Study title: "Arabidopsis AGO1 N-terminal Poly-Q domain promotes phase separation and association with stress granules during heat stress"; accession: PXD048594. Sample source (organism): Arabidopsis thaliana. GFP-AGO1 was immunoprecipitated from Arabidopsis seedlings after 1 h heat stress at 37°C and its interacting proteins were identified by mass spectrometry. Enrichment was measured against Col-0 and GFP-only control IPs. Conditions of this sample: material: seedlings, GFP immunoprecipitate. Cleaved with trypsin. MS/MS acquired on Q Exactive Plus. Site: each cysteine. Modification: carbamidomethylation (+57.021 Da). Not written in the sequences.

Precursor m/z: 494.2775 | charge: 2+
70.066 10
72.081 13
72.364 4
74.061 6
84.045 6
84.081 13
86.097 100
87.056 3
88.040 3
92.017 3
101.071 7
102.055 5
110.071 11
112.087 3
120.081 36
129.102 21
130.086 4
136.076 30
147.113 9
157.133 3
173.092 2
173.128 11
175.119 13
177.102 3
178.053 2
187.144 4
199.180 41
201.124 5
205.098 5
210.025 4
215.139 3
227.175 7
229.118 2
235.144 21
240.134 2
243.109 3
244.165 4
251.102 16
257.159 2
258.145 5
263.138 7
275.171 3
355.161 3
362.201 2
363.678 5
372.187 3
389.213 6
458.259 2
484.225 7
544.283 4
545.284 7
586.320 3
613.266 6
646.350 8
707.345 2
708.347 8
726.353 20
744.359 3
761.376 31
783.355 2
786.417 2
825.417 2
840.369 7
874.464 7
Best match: IIDSGLNQK
Confidence: 0.99
Next best: nothing close
Mods: none
Chemical formula: C42H74N12O15
Monoisotopic mass: 986.5397 Da
Precursor mass error: +0.8 ppm
Backbone bonds with an ion: 6 of 8
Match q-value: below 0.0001
Precursor neutral mass: 986.540 Da
Peak annotations:
70.066 10 ?
72.081 13 ?
72.364 4 ?
74.061 6 ?
84.045 6 imm Q-NH3
84.081 13 imm K-NH3
86.097 100 imm L/I
87.056 3 imm N
88.040 3 imm D
92.017 3 ?
101.071 7 imm Q
102.055 5 ?
110.071 11 ?
112.087 3 ?
120.081 36 ?
129.102 21 y1-H2O
130.086 4 y1-NH3
136.076 30 ?
147.113 9 y1
157.133 3 ?
173.092 2 ?
173.128 11 ?
175.119 13 ?
177.102 3 ?
178.053 2 ?
187.144 4 ?
199.180 41 a2
201.124 5 ?
205.098 5 ?
210.025 4 ?
215.139 3 ?
227.175 7 b2
229.118 2 ?
235.144 21 ?
240.134 2 ?
243.109 3 ?
244.165 4 ?
251.102 16 ?
257.159 2 y2-H2O
258.145 5 y2-NH3
263.138 7 ?
275.171 3 y2
355.161 3 ?
362.201 2 ?
363.678 5 ?
372.187 3 y3-NH3
389.213 6 y3
458.259 2 ?
484.225 7 ?
544.283 4 ?
545.284 7 ?
586.320 3 ?
613.266 6 ?
646.350 8 y6
707.345 2 ?
708.347 8 ?
726.353 20 ?
744.359 3 ?
761.376 31 y7
783.355 2 ?
786.417 2 ?
825.417 2 ?
840.369 7 ?
874.464 7 y8
Probably mixed in: YVLEGHDR, 2+, precursor 494.74. Ions: y1 at 175.12 | b2 at 263.14 | y4 at 484.23 | y5 at 613.27 | y6 at 726.35 | y7 at 825.42